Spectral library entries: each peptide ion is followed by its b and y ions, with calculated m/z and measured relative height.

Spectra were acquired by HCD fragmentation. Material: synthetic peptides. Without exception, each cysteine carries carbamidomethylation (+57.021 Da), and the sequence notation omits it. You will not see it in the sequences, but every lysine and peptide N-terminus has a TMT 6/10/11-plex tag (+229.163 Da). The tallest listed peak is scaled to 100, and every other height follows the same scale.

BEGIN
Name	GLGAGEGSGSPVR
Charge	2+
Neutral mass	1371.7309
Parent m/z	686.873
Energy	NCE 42
1198.627  10 "b12";
1086.554  7 "y12";
1002.505  28 "b10";
973.470  25 "y11";
916.448  13 "y10";
915.473  18 "b9";
858.452  11 "b8";
845.411  16 "y9";
788.390  4 "y8";
771.420  19 "b7";
714.398  28 "b6";
659.347  35 "y7";
602.326  7 "y6";
585.356  24 "b5";
528.334  31 "b4";
515.294  8 "y5";
458.272  4 "y4";
457.297  29 "b3";
400.276  29 "b2";
371.240  25 "y3";
287.192  55 "b1";
274.187  3 "y2";
175.119  100 "y1"
END

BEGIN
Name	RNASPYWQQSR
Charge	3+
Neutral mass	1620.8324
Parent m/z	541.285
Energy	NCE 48
1122.533  3 "y9";
1104.579  3 "b7";
1051.496  7 "y8";
964.464  32 "y7";
918.500  20 "b6";
867.411  37 "y6";
755.436  4 "b5";
704.347  90 "y5";
658.383  20 "b4";
616.822  8 "b8(2+)";
571.351  12 "b3";
552.793  14 "b7(2+)";
518.268  73 "y4";
500.314  10 "b2";
459.753  59 "b6(2+)";
390.210  38 "y3";
386.271  24 "b1";
378.222  42 "b5(2+)";
329.695  47 "b4(2+)";
286.179  24 "b3(2+)";
262.151  28 "y2";
250.661  60 "b2(2+)";
193.639  47 "b1(2+)";
175.119  100 "y1"
END

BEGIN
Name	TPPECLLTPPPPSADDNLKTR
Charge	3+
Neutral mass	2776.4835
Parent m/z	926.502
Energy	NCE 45
1636.886  4 "y13";
1539.833  12 "y12";
1442.780  22 "y11";
1345.727  32 "y10";
1248.675  14 "y9";
1161.642  6 "y8";
1141.612  4 "b8";
1090.605  7 "y7";
1040.565  12 "b7";
975.578  38 "y6";
927.481  46 "b6";
860.552  65 "y5";
814.397  100 "b5";
746.509  6 "y4";
721.894  34 "y11(2+)";
673.367  35 "y10(2+)";
654.366  99 "b4";
633.424  6 "y3";
624.841  3 "y9(2+)";
545.806  1 "y7(2+)";
488.293  13 "y6(2+)";
430.779  17 "y5(2+)";
428.271  12 "b2";
331.218  95 "b1";
276.167  5 "y2";
175.119  24 "y1"
END

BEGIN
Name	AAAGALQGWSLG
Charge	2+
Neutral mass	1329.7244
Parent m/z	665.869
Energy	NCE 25
1142.616  9 "b10";
1055.583  26 "b9";
869.504  100 "b8";
812.483  71 "b7";
684.424  58 "b6";
647.315  5 "y6";
571.340  41 "b5";
500.303  4 "b4";
462.235  4 "y4";
443.282  5 "b3";
372.244  3 "b2";
276.155  17 "y3";
189.123  11 "y2"
END

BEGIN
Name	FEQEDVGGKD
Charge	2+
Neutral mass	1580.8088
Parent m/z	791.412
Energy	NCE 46
1205.585  3 "y9";
1091.521  2 "b8";
1034.499  4 "b7";
977.478  5 "b6";
948.484  4 "y7";
878.409  87 "b5";
819.441  10 "y6";
763.382  19 "b4";
704.414  33 "y5";
634.340  32 "b3";
605.346  47 "y4";
548.324  20 "y3";
506.281  90 "b2";
491.303  15 "y2";
377.239  100 "b1"
END

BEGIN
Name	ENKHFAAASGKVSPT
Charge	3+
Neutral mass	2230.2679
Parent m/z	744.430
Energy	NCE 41
1401.769  3 "y12";
1264.710  5 "y11";
1256.715  4 "b7";
1185.678  5 "b6";
1117.641  15 "y10";
1114.641  5 "b5";
1046.604  15 "y9";
975.567  15 "y8";
967.573  12 "b4";
915.035  4 "b11(2+)";
904.530  12 "y7";
830.514  16 "b3";
817.498  10 "y6";
760.477  6 "y5";
736.407  12 "b10(2+)";
707.896  5 "b9(2+)";
664.380  19 "b8(2+)";
628.861  44 "b7(2+)";
593.343  58 "b6(2+)";
557.824  63 "b5(2+)";
484.290  100 "b4(2+)";
473.256  13 "b2";
415.760  30 "b3(2+)";
359.213  22 "b1";
304.150  4 "y3";
217.118  34 "y2";
120.066  2 "y1"
END

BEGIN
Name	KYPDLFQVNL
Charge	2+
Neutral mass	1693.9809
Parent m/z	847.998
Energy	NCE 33
1449.851  1 "b8";
1350.782  4 "b7";
1222.724  5 "b6";
1075.655  3 "b5";
962.571  5 "b4";
847.544  8 "b3";
782.450  22 "b9(2+)";
750.491  5 "b2";
725.429  40 "b8(2+)";
675.895  100 "b7(2+)";
611.865  26 "b6(2+)";
587.428  6 "b1";
538.331  11 "b5(2+)";
473.272  1 "y4";
345.213  3 "y3";
246.145  6 "y2"
END